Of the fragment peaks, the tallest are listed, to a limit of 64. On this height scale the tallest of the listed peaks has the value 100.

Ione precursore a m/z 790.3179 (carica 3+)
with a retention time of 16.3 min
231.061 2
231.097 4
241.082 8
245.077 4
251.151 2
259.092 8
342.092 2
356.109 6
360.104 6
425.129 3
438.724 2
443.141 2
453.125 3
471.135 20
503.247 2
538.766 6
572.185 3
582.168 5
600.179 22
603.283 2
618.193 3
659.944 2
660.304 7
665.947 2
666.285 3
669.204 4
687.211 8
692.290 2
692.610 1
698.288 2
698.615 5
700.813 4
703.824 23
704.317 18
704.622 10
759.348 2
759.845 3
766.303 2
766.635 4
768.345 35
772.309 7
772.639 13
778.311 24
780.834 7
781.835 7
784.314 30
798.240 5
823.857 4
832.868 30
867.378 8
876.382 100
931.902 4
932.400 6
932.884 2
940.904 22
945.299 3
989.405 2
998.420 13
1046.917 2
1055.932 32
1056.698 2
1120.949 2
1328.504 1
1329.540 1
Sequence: EEDDESEESNEAEDQTKEQK [99%]
Modifications: none
Chemical formula: C91H141N25O49
Precursor mass error: +0.4 ppm
Share of listed intensity explained: 76%
Bonds covered: 12 of 19
Fragment matches: 876.382: y15++, 768.345: y13++, 1055.932: y18++, 832.868: y14++, 784.314: p-H2O+++, 703.824: y12++, 940.904: y16++, 600.179: b5-H2O, 471.135: b4-H2O, 998.420: y17++, 241.082: b2-H2O, 259.092: b2, 867.378: y15-H2O++, 687.211: b6-H2O, 660.304: y11++, 360.104: internal EDD, 932.400: y16-H2O++ isotope, 356.109: b3-H2O, 538.766: y9++, 931.902: y16-H2O++, 231.097: a2, 245.077: internal ED, 823.857: y14-H2O++, 618.193: b5, 759.845: y13-H2O++ isotope, 666.285: y17+++ isotope, 945.299: b8-H2O, 603.283: y10++, 759.348: y13-H2O++, 503.247: y8++, 665.947: y17+++, 231.061: internal DD, 438.724: y7++, 1046.917: y18-H2O++, 989.405: y17-H2O++, 342.092: internal EDD-H2O

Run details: Fragmentation | HCD. The sample consists of synthetic peptides.